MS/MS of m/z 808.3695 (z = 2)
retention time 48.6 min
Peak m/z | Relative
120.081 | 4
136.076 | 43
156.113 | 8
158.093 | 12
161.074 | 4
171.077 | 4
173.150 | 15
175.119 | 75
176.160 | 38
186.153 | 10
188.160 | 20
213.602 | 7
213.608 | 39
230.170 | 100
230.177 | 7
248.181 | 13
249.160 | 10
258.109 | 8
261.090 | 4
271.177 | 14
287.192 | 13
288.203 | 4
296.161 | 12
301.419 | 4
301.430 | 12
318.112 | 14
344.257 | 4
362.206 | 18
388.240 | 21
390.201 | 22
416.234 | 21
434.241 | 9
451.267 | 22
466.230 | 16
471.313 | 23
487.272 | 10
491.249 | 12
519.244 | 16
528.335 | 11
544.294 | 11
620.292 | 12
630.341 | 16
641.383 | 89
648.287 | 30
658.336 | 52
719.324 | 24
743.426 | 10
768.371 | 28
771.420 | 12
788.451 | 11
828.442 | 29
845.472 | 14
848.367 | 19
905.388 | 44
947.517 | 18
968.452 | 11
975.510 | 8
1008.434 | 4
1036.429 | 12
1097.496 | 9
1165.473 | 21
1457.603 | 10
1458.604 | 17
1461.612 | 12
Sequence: [TMT6plex]-C[Carbamidomethyl]EEAEGMEYLR (prob. 0.99)
Theoretical neutral mass: 1614.7221 Da
Share of listed intensity explained: 48%
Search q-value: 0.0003
Species: Mus musculus
Peak assignments: y1 175.12 | y2 288.20 | y3 451.27 | y6 768.37 | y8 968.45 | y9 1097.50 | b1 390.20 | b2 519.24 | b3 648.29 | b4 719.32 | b5 848.37 | b6 905.39 | b7 1036.43 | b8 1165.47 | y1-NH3 158.09 | y2-NH3 271.18 | y3-NH3 434.24 | a1 362.21 | a2 491.25 | a3 620.29 | a7 1008.43 | int. AEG 258.11 | int. EGM 318.11 | imm. Y 136.08 | intact tag 230.17

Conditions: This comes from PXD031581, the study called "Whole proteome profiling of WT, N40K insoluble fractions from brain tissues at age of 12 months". Taxon: Mus musculus. Hippocampus extracted with RIPA; insoluble pellet in 8 M urea/2% SDS, in-gel digestion, TMT labeling, basic pH RP-HPLC into 80 fractions, 2.5 h C18 nanoLC gradient, Q Exactive HF data-dependent MS/MS. Digestion: trypsin. The instrument in this experiment was Q Exactive HF; ions were fragmented by HCD.